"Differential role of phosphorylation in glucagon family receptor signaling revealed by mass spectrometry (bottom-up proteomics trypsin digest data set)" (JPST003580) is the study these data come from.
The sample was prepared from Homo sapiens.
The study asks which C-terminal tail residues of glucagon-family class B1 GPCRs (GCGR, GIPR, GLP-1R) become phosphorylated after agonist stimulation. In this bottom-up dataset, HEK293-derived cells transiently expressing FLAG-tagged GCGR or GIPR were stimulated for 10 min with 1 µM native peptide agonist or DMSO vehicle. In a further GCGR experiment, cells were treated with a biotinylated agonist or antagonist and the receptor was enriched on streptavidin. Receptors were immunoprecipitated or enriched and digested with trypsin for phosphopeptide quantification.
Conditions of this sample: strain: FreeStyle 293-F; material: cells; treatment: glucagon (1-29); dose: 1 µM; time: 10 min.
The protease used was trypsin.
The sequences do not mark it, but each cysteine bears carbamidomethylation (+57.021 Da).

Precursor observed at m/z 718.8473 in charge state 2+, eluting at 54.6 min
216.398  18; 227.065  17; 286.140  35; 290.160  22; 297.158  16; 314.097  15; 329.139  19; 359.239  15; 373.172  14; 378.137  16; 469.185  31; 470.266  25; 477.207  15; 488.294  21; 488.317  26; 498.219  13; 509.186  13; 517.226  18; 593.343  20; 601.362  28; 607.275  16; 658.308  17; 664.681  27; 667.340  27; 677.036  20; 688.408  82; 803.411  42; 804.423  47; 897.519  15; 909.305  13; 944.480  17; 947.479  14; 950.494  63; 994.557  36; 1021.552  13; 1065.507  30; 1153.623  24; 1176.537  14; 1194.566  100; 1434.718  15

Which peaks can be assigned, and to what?
y3 +ALR at 359.239, y5 +LE at 601.362, y6 +S at 688.408, y7 +D at 803.411, y8 +F at 950.494, y9 +D at 1065.507, y10 +E at 1194.566, y4-18 at 470.266, y10-18 at 1176.537, b4-18 at 469.185

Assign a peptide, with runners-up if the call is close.
1. EIEDFDSLEALR (near certain, 99%)